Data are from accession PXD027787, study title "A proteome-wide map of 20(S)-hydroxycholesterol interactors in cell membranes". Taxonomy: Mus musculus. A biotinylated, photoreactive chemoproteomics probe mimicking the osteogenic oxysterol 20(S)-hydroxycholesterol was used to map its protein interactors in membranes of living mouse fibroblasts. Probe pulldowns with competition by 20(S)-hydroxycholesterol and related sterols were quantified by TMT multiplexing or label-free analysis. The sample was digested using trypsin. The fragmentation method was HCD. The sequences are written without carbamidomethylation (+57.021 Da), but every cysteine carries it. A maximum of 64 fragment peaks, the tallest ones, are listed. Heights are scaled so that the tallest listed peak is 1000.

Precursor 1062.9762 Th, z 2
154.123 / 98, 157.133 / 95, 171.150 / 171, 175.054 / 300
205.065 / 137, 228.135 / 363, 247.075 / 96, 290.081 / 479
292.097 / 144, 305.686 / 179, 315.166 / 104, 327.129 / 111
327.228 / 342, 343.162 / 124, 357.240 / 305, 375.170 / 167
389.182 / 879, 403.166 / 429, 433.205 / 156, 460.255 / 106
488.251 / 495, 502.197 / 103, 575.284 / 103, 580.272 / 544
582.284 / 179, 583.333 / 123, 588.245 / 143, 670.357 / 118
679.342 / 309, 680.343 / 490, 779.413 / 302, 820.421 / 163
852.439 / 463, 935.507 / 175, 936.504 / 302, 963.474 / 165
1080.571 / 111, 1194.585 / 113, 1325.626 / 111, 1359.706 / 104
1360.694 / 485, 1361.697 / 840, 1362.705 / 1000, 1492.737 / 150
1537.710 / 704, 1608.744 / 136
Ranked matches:
1. [Carbamyl]-MDINAPDMDVQGPDWHLK: 0.85
Modifications: carbamylation on the N-terminus | Monoisotopic mass: 2123.9405 Da | Share of listed intensity explained: 31% | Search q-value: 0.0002 | Source protein: AHNAK nucleoprotein (Ahnak, E9Q616) | Measured neutral mass: 2123.938 Da | Residues whose order the peaks leave open: P6-D7, D9-Q11, G12-D14, W15-K18
Labelled peaks: 1537.710 [y13]; 680.343 [y5-H2O]; 290.081 [b2]; 852.439 [y7]; 403.166 [b3]; 175.054 [b1]; 375.170 [a3]; 963.474 [y8-NH3]; 588.245 [b5]; 1608.744 [y14]; 343.162 [int(DIN)]; 583.333 [y4]; 1194.585 [y10]; 1325.626 [y11]